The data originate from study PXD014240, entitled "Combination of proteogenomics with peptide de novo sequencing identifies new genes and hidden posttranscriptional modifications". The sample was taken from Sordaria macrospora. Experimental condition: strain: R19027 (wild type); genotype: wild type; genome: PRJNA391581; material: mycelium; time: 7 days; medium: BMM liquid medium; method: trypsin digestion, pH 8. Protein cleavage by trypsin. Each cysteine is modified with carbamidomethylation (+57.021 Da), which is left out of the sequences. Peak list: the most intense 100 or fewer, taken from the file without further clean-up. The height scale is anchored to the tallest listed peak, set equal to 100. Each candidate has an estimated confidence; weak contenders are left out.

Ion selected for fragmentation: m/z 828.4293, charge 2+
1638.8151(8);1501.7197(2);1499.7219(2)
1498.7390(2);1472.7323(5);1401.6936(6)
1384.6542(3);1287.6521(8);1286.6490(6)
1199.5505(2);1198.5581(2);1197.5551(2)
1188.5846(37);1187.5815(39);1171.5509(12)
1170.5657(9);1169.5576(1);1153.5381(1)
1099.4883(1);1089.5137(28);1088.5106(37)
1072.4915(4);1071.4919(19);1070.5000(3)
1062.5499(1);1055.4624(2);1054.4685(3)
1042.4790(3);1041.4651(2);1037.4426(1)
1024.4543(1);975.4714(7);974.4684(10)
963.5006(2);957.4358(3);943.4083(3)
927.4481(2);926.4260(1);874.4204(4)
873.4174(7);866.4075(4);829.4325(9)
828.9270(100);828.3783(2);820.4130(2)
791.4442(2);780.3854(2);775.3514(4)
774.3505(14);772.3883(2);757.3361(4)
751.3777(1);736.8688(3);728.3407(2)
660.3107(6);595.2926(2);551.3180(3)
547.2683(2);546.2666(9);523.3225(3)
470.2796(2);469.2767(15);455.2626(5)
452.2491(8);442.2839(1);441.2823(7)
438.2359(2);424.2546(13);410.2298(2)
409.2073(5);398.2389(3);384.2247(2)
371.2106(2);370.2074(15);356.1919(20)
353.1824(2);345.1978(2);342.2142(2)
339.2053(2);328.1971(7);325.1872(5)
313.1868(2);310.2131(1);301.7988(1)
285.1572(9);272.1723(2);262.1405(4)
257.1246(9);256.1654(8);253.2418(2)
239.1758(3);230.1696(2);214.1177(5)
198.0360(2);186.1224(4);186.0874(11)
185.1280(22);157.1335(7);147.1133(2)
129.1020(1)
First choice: IAANVVNTVNNHFDK
Probability: 99%
Lower-ranked matches: none
Mods: none | Chemical formula: C72H114N22O23 | Calculated mass: 1654.8427 Da | Bonds covered: 13 of 14 | Protein's organism: Sordaria macrospora | Measured neutral mass: 1654.844 Da
Fragment ions:
| m/z | ion |
|---|---|
| 147.1133 | y1 |
| 262.1405 | y2 |
| 409.2073 | y3 |
| 546.2666 | y4 |
| 660.3107 | y5 |
| 774.3505 | y6 |
| 873.4174 | y7 |
| 974.4684 | y8 |
| 1088.5106 | y9 |
| 1187.5815 | y10 |
| 1286.6490 | y11 |
| 185.1280 | b2 |
| 256.1654 | b3 |
| 370.2074 | b4 |
| 469.2767 | b5 |
| 129.1020 | y1-H2O |
| 957.4358 | y8-NH3 |
| 1070.5000 | y9-H2O |
| 1071.4919 | y9-NH3 |
| 1169.5576 | y10-H2O |
| 1170.5657 | y10-NH3 |
| 353.1824 | b4-NH3 |
| 452.2491 | b5-NH3 |
| 551.3180 | b6-NH3 |
| 157.1335 | a2 |
| 342.2142 | a4 |
| 441.2823 | a5 |
| 186.0874 | internal AN |
| 186.1224 | internal NV-CO |
| 214.1177 | internal NV |
| 257.1246 | internal AAN |
| 285.1572 | internal ANV |
| 313.1868 | internal NVV |
| 356.1919 | internal AANV |
| 384.2247 | internal ANVV |
| 371.2106 | b4 isotope |
| 442.2839 | a5 isotope |
| 470.2796 | b5 isotope |
| 547.2683 | y4 isotope |
| 775.3514 | y6 isotope |
| 874.4204 | y7 isotope |
| 975.4714 | y8 isotope |
| 1072.4915 | y9-NH3 isotope |
| 1089.5137 | y9 isotope |
| 1188.5846 | y10 isotope |
| 1287.6521 | y11 isotope |